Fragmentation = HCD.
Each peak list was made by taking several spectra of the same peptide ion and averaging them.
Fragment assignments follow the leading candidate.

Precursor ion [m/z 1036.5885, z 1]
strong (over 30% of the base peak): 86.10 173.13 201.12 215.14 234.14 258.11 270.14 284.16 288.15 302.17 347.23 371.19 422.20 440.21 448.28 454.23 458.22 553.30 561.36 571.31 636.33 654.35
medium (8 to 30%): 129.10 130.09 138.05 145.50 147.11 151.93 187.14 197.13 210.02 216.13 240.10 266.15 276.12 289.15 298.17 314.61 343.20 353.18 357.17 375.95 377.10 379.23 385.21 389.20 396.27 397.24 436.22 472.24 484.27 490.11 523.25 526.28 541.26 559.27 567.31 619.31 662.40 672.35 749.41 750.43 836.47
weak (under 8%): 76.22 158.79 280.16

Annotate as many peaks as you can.
m/z 147.11: y1 +K
m/z 234.14: y2 +S
m/z 347.23: y3 +L
m/z 448.28: y4 +T
m/z 561.36: y5 +L
m/z 662.40: y6 +T
m/z 836.47: y8 +SS
m/z 201.12: b2 +SL
m/z 288.15: b3 +S
m/z 129.10: y1-H2O
m/z 216.13: y2-H2O
m/z 458.22: b5-H2O
m/z 571.31: b6-H2O
m/z 672.35: b7-H2O
m/z 173.13: a2
m/z 187.14: internal TL-CO
m/z 197.13: internal TL-H2O
m/z 215.14: internal TL
m/z 258.11: internal SST-H2O
m/z 276.12: internal SST
m/z 284.16: internal STL-H2O
m/z 302.17: internal STL
m/z 389.20: internal LSST
m/z 86.10: imm. L/I
m/z 289.15: b3 13C

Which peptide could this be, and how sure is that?
SLSSTLTLSK
Probability correct: 99%

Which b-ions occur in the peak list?
b2 and b3.

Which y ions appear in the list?
y1, y2, y3, y4, y5, y6 and y8.

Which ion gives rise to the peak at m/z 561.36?
At m/z 561.36 the ion is y5, which denotes the last 5 residues (LTLSK), charge 1+.